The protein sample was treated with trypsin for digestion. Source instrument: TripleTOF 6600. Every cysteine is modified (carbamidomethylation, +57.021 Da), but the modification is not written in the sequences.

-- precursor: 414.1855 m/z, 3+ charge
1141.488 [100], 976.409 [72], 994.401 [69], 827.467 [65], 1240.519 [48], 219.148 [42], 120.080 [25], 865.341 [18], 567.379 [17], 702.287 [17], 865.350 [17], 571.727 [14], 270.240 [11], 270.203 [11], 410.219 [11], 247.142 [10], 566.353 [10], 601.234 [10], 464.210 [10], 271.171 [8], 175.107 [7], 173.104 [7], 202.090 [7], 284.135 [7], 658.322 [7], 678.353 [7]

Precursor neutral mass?
1239.535 Da, calculated as (m/z − 1.00728) × 3.

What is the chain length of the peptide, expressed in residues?
It has 9 residues.

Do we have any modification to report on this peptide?
Negative.

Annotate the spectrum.
| m/z | ion |
|---|---|
| 120.08 | imm(F) |
| 219.15 | a2 |
| 247.14 | b2 |
| 601.23 | y4 |
| 702.29 | y5 |
| 865.35 | y6 |
| 976.41 | y7-H2O |
| 994.40 | y7 |
| 1141.49 | y8 |

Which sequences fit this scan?
VFEYTHCER
Est. probability: 95%